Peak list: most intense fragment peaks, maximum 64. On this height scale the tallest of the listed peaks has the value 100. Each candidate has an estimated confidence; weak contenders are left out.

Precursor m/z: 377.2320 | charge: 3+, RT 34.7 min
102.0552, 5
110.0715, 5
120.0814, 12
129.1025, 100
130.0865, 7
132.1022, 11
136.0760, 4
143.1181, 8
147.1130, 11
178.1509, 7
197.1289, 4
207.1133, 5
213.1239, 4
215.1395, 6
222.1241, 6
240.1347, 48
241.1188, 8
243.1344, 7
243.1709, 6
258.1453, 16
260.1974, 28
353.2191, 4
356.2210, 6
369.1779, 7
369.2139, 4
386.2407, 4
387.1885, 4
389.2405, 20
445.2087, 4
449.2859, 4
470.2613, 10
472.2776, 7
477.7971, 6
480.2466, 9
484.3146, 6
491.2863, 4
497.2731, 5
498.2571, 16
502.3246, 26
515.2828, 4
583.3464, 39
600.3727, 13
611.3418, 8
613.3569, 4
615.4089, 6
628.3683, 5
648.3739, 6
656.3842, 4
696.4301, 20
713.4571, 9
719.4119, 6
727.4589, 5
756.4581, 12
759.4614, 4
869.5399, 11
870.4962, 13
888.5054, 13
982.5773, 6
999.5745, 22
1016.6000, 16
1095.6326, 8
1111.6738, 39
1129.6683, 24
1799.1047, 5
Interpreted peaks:
102.06 → E immonium
132.10 → y1
240.13 → b2-18
241.12 → b2-17
243.17 → y2-17
258.15 → b2
260.20 → y2
356.22 → internal-ELL
369.18 → internal-EKE-18
369.21 → b3-17
386.24 → b3
387.19 → internal-EKE
389.24 → y3
484.31 → y4-18
491.29 → b8-17(2+)
497.27 → b4-18
498.26 → b4-17
502.32 → y4
515.28 → b4
600.37 → a5
611.34 → b5-17
615.41 → y5
628.37 → b5
870.50 → b7
Ranking:
1. KEKELLEKI - confident
Modifications: none; Molecular formula: C51H92N12O16; Theoretical neutral mass: 1128.6754 Da; Error: -1.1 ppm; Matched intensity: 36%; Backbone bonds with an ion: 7 of 8; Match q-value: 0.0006; Measured neutral mass: 1128.674 Da

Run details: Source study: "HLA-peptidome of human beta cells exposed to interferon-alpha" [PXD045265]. This sample is of Homo sapiens origin. Sample conditions: strain: ECN90 beta-cell line; material: pancreatic beta cells; treatment: interferon-alpha; fraction: odd HPLC fractions pool. Take into account that no protease digestion was applied to these peptides. Mass spectrometer: Q Exactive HF.